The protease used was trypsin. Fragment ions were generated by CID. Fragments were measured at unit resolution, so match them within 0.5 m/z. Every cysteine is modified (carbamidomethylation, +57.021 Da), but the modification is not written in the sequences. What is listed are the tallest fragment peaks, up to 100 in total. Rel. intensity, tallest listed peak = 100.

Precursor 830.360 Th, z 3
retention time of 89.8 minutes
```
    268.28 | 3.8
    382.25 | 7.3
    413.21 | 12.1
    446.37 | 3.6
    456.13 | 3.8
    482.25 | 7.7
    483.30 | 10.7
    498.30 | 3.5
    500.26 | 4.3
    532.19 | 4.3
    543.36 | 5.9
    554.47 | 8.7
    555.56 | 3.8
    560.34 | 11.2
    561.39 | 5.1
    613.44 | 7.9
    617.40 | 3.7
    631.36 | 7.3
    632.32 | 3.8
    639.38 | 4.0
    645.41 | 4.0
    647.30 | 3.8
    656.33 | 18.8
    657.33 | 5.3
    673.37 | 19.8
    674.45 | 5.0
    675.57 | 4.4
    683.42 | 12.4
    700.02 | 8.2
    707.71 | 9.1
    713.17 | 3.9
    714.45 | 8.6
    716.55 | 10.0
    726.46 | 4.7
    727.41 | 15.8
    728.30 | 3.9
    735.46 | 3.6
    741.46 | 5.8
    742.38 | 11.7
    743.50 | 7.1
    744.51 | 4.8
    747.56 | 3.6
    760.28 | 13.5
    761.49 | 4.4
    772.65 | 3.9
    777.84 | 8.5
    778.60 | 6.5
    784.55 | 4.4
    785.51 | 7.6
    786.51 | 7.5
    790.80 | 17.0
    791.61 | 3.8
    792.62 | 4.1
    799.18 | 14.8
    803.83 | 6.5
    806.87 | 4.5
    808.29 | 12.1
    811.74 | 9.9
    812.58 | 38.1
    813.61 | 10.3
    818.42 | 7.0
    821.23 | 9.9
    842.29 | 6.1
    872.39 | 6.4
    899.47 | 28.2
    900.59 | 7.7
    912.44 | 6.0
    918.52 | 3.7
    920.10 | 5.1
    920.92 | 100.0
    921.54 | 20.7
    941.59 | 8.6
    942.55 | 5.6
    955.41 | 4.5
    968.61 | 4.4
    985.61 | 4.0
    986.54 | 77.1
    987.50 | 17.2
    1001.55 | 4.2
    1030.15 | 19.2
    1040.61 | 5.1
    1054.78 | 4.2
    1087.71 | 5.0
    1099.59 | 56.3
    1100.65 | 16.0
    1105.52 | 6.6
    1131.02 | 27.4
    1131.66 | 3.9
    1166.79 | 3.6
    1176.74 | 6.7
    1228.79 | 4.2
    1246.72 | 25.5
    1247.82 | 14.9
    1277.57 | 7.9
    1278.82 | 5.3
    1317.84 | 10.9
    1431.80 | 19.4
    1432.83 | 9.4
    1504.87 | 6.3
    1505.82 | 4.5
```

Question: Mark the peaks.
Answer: 920.92 [y(14) 2+] | 986.54 [y(15) 2+] | 1131.02 [y(18) 2+] | 1030.15 [y(16) 2+] | 790.80 [y(12) 2+] | 413.21 [b(4)-H2O] | 742.38 [y(11) 2+] | 714.45 [y(5)] | 872.39 [y(13) 2+] | 1087.71 [y(17) 2+] | 500.26 [b(5)-H2O] | 1001.55 [y(7)]

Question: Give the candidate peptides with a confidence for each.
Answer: EVSDSMPYPHGQCTWYVYNR (prob. 0.99)

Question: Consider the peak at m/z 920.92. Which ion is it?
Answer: m/z 920.92 = y(14) 2+; the last 14 residues (PYPHGQCTWYVYNR), charge 2+.